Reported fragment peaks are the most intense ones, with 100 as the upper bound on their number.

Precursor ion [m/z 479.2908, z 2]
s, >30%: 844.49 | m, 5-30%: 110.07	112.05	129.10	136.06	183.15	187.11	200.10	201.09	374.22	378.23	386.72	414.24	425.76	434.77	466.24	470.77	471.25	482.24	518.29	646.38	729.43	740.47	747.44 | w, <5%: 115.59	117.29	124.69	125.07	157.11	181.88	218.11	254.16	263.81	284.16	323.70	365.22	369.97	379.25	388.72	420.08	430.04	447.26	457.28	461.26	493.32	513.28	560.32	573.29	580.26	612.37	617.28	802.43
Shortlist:
- LPTKATKQA (99%)
Theoretical neutral mass: 956.5655 Da
Explained intensity: 58%
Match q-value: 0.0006
Observed mass: 956.567 Da
Order not shown by the fragments: none
Interpreted peaks:
a2	183.15
y2-H2O	200.10
y2-NH3	201.09
y2	218.11
y6++	323.70
y7-H2O++	365.22
y7++	374.22
y8-NH3++	414.24
b8-H2O++	425.76
b8++	434.77
y4	447.26
precursor-NH3++	470.77
b5-H2O	493.32
y5	518.29
b6	612.37
y6	646.38
y7-H2O	729.43
b7	740.47
y7	747.44
y8	844.49

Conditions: organism=Homo sapiens. The sample: material: primary tumor tissue (colon); clinical group: colorectal adenocarcinoma; extract: HLA class I peptides (W6/32 immunoprecipitation). These are peptides measured without any protease digest. Mass spectrometer used: Orbitrap Ascend.